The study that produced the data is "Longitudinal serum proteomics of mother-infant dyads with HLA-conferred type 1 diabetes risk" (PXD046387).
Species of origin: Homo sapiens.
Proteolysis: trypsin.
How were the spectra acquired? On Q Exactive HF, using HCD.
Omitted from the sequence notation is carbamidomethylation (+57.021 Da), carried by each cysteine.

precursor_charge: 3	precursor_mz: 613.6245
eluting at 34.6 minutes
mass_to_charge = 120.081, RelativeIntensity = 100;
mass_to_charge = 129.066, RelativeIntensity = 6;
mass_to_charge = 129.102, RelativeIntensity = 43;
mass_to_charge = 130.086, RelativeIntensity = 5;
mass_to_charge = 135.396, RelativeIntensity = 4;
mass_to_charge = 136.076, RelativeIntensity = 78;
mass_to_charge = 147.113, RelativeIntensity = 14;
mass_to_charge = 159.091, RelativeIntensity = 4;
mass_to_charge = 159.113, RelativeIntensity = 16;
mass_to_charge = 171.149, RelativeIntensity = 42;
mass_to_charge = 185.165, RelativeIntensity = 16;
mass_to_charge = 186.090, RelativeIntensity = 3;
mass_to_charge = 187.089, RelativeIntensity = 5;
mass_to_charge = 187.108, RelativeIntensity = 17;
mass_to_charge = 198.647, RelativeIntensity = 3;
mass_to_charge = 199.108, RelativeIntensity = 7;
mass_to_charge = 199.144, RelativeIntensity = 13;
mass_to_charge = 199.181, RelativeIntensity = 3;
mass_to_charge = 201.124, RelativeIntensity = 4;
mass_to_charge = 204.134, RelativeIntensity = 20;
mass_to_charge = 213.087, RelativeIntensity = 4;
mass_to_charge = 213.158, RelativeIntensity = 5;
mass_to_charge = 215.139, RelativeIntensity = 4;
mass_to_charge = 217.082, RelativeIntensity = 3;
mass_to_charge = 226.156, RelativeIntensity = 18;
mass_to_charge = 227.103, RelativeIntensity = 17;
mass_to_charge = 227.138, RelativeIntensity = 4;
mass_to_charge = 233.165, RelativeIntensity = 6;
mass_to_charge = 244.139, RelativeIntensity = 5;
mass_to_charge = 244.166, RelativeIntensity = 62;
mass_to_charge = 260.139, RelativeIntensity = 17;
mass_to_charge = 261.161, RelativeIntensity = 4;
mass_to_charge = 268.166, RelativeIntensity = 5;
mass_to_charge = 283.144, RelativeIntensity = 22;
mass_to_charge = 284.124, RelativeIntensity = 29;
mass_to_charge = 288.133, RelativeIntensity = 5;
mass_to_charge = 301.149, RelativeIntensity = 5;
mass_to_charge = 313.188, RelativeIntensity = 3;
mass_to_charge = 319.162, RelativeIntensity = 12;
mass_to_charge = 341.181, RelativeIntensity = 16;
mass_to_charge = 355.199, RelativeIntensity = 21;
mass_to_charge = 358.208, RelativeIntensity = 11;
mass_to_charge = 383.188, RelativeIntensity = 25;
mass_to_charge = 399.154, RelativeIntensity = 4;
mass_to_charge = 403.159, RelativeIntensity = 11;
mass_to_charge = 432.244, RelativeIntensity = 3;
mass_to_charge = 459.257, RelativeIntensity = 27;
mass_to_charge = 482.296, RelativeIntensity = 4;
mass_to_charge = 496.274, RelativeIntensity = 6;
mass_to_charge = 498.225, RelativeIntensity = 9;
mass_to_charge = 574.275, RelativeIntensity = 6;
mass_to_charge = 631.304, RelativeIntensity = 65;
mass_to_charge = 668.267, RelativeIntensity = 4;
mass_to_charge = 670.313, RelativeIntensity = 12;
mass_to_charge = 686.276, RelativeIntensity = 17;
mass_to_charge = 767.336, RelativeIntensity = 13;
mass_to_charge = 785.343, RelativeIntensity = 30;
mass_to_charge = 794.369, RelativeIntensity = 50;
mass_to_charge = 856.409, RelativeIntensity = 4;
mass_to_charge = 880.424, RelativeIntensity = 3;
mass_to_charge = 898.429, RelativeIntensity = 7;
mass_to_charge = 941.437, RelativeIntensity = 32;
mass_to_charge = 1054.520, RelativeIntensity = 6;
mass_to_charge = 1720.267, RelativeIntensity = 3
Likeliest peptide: TWDPEGVIFYGDTNPK
Match confidence: high
Lower-ranked matches: none in contention
PTMs: none; Elemental formula: C85H119N19O27; Precursor mass error: -0.3 ppm; Intensity explained: 73%; Source protein: Sex hormone-binding globulin (SHBG, P04278); Position in protein: 77-92; Neutral mass: 1837.852 Da
Marked peaks:
147.113	y1
244.166	y2
358.208	y3
459.257	y4
574.275	y5
631.304	y6
794.369	y7
941.437	y8
1054.520	y9
288.133	b2
403.159	b3
686.276	b6
785.343	b7
898.429	b8
129.102	y1-18
130.086	y1-17
226.156	y2-18
227.138	y2-17
341.181	y3-17
668.267	b6-18
767.336	b7-18
880.424	b8-18
260.139	a2
185.165	internal VI-28
199.108	internal PE-28
213.087	internal DP
213.158	internal VI
217.082	internal DT
227.103	internal PE
233.165	internal IF-28
261.161	internal IF
284.124	internal PEG
399.154	internal DPEG
496.274	internal PEGVI
120.081	Imm-F
136.076	Imm-Y
159.091	Imm-W